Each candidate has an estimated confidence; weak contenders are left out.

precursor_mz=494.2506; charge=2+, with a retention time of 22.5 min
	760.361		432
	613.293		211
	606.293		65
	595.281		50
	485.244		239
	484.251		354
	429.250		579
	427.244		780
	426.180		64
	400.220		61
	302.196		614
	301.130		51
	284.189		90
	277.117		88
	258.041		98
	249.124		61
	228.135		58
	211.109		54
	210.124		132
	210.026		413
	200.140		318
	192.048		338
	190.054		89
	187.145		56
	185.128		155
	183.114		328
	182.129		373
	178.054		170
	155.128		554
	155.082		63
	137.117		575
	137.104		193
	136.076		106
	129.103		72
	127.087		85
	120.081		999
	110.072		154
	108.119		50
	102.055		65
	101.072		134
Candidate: QVQQEAER
Confidence in the match: leaning
Runners-up: n/a
Annotated peaks: a1 (101.072) | imm. E (102.055) | a2 (200.140) | b2-H2O (210.124) | b2-NH3 (211.109) | b2 (228.135) | b4 (484.251) | precursor-H2O^2 (485.244) | b5-H2O (595.281) | b5 (613.293) | y6 (760.361)

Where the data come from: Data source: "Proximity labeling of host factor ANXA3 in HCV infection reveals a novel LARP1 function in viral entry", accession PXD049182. Conditions of this sample: organism: Homo sapiens; hepatitis C virus; strain: Huh7.5; material: cell lysate streptavidin pull-down; extract: biotinylated proteins, streptavidin enrichment, in-gel trypsin digest. The digesting enzyme was trypsin. Data were collected with HCD fragmentation on Q Exactive.